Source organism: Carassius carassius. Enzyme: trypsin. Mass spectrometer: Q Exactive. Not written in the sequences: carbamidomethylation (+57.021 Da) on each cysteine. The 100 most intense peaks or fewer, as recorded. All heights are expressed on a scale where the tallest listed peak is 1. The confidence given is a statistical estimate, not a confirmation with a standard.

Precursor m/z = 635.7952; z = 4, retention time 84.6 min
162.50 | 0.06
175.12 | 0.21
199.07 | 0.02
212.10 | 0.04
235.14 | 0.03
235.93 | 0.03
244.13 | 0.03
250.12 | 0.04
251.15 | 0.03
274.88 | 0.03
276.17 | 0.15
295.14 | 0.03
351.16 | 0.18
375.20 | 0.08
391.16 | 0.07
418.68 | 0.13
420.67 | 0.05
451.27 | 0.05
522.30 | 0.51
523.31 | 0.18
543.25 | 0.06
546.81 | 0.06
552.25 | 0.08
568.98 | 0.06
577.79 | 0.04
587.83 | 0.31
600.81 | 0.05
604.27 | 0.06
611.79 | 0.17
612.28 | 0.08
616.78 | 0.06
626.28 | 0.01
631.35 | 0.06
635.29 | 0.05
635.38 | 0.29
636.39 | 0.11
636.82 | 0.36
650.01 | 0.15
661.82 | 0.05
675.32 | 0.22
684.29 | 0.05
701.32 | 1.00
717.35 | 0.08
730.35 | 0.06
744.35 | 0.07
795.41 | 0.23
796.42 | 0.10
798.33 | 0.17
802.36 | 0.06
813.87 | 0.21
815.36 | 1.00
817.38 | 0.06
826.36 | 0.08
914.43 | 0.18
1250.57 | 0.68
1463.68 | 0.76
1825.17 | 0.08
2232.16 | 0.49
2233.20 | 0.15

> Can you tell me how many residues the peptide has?
Number of residues: 23.

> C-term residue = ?
Arginine, i.e. R.

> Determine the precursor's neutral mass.
2539.152 Da, calculated as (m/z − 1.00728) × 4.

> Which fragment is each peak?
ion	m/z
y1	175.12
y3	375.20
y5	604.27
y6	701.32
y6^2+	351.16
y7	815.36
y8	914.43
b2	244.13
b9^3+	295.14
b11^2+	552.25
b12	1250.57
b13^2+	675.32
b14	1463.68
b15^2+	813.87
y6-17	684.29
y7-17	798.33
b11-18^2+	543.25
b12-18^2+	616.78
internal NP	212.10

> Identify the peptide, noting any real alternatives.
DKMGGHSLGYGFVNYVNPNDAER
Confidence: high

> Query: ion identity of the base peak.
The identity of the m/z 701.32 peak is y6: the last 6 residues (PNDAER), charge 1+.

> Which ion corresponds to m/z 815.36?
At m/z 815.36 the ion is y7, which denotes the last 7 residues (NPNDAER), charge 1+.

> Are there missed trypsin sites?
No cut occurred after K2, so the count is 1.

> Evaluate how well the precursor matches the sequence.
Using the theoretical m/z of 635.7960, one obtains an error of -1.3 ppm.